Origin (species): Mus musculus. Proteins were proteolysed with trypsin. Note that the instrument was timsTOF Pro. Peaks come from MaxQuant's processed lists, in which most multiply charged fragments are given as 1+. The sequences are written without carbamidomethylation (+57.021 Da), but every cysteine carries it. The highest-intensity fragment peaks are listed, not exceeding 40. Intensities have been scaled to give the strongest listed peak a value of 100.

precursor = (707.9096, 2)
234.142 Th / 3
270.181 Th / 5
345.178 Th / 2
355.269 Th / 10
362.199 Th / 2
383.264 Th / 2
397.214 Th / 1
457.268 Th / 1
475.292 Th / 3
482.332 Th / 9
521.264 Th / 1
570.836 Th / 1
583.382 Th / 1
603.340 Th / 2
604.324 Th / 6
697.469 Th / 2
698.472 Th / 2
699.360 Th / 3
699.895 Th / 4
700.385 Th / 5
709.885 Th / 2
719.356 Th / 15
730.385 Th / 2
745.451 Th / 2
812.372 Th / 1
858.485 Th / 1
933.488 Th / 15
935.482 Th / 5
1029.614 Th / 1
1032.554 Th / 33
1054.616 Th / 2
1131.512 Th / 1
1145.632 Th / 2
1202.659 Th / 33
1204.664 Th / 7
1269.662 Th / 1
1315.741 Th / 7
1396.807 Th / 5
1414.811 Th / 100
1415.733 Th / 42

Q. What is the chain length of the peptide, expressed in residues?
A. Residues: 12.

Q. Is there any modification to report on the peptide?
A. Yes. Modification(s): hydroxyisobutyrylation on K6.

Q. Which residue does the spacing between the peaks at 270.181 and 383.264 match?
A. Here the gap is 113.083, a match for leucine or isoleucine (L/I) with its residue mass of 113.084.

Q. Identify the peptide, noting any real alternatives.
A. VIGIVK[hydroxyisobutyryl]DEIQSK (prob. 0.90)

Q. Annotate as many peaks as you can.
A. 1414.81 [prec] | 1032.55 [y8] | 1202.66 [y10] | 719.36 [y6] | 933.49 [y7] | 355.27 [a4] | 482.33 [b5] | 1315.74 [y11] | 604.32 [y5] | 270.18 [b3] | 475.29 [y4] | 234.14 [y2] | 1145.63 [y9] | 345.18 [y3-NH3] | 383.26 [b4] | 362.20 [y3] | 457.27 [y4-H2O]

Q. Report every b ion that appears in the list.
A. b3, b4 and b5.